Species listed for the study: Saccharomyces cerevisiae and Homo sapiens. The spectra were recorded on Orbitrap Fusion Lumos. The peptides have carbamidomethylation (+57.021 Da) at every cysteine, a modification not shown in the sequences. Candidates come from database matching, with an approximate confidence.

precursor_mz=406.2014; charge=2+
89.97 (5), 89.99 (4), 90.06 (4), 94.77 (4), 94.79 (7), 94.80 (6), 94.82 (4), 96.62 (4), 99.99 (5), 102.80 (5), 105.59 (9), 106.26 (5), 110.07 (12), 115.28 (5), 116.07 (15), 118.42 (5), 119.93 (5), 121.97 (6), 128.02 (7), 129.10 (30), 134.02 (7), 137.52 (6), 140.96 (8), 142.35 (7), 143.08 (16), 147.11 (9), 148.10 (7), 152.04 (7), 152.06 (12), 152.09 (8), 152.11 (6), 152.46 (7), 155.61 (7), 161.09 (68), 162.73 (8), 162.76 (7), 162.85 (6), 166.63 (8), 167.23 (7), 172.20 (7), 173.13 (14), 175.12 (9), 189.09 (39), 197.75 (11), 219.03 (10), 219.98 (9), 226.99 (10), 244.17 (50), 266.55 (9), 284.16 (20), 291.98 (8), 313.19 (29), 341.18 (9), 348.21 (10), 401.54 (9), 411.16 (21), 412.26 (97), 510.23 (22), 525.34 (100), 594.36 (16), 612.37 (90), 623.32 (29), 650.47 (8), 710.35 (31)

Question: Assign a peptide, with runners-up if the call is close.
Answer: TSLVS[Phospho]PK (99%)

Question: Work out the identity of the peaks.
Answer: 129.10 y1-H2O, 147.11 y1, 161.09 a2, 189.09 b2, 244.17 y2, 284.16 b3-H2O, 313.19 y3-H3PO4, 411.16 y3, 412.26 y4-H3PO4, 510.23 y4, 525.34 y5-H3PO4, 612.37 y6-H3PO4, 623.32 y5, 710.35 y6

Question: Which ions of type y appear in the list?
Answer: y1, y2, y3, y4, y5 and y6.

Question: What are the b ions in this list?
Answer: b2.